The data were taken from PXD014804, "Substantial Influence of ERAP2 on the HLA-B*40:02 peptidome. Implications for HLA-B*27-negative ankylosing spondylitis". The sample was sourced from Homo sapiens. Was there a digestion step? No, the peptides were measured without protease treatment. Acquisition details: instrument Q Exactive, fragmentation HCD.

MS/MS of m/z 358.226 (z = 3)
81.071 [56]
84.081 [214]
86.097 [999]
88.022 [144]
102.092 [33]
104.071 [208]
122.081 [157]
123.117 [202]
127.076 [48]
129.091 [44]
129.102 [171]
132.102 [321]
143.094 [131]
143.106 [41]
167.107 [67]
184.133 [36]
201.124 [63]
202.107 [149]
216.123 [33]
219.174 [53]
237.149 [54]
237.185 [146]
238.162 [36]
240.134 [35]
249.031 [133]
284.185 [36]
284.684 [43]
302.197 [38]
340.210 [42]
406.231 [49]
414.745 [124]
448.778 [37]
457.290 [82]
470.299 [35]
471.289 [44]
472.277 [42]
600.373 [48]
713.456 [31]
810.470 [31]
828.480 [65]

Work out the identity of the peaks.
86.097 -> immonium L/I, 132.102 -> y1, 84.081 -> immonium K-NH3, 414.745 -> b7(2+), 828.480 -> b7, 406.231 -> b7-NH3(2+), 600.373 -> b5, 471.289 -> b8(2+), 472.277 -> b4, 240.134 -> b2-H2O, 470.299 -> LKID internal, 810.470 -> b7-H2O, 713.456 -> b6

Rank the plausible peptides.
{"KETLKIDIL": "high"}

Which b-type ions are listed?
b4, b5, b6, b7 and b8.